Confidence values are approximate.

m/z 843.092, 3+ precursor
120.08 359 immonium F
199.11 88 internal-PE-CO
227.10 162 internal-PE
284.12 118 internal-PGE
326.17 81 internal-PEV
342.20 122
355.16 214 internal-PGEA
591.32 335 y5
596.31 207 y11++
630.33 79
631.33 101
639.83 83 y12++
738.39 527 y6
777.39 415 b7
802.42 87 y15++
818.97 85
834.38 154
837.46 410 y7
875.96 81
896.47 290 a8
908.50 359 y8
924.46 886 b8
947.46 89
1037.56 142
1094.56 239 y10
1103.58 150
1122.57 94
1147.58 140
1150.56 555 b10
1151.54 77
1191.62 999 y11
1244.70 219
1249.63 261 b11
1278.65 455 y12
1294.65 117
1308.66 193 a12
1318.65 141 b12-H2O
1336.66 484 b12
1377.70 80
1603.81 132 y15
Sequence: RGESSLFFPEVSPGEAVFPFATR
Conf.: 99%
PTMs: none; Molecular formula: C117H171N29O34; Theoretical neutral mass: 2526.2543 Da; Share of listed intensity explained: 82%; Bond coverage: 10 of 22; Measured neutral mass: 2526.254 Da; Stretches of unproven order: R1-F7, P9-E10, G14-E15, P19-R23
Probable second peptide in the scan: M[Oxidation]PFFTVLGVDDWSR/2 at m/z 843.40, with y7 834.38, y8 947.46, y10 1147.58, y11 1294.65

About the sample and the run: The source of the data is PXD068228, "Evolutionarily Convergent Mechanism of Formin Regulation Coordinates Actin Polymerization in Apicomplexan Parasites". Sample: Toxoplasma gondii ME49. Experimental condition: strain: ME49; extract: in-gel tryptic digest. Digestion of the proteins employed trypsin. Acquisition was done on Orbitrap Eclipse.